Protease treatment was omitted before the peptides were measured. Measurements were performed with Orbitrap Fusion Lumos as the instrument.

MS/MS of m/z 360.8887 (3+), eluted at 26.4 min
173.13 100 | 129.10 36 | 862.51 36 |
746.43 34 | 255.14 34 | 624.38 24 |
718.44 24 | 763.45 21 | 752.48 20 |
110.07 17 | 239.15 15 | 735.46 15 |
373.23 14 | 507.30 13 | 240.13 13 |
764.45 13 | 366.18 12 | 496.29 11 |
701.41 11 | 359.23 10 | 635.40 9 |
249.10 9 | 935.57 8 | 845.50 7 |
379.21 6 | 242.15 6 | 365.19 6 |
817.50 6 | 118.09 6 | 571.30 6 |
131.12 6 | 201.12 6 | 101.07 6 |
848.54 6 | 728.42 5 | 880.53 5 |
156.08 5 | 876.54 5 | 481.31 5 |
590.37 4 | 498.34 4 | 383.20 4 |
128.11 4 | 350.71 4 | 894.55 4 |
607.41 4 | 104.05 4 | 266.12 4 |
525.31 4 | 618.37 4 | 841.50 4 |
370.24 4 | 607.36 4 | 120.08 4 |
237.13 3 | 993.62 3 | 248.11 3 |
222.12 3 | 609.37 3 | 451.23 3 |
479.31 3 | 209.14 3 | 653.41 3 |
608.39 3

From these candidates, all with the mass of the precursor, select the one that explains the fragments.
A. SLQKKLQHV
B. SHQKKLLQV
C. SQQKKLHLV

Final answer: A, SLQKKLQHV. Ion types: b and y; matched: 9 for A, 3 for B and 3 for C.

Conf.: 99%
Annotation:
mz,ion
118.09,y(1)
255.14,y(2)
383.20,y(3)
496.29,y(4)
624.38,y(5)
752.48,y(6)
880.53,y(7)
993.62,y(8)
201.12,b(2)
237.13,y(2)-H2O
366.18,y(3)-NH3
240.13,y(4)-NH3 2+
607.36,y(5)-NH3
735.46,y(6)-NH3
173.13,a(2)
242.15,internal LQ
266.12,internal QH
370.24,internal LQK
379.21,internal LQH
498.34,internal LQKK
507.30,internal KLQH
101.07,imm Q
110.07,imm H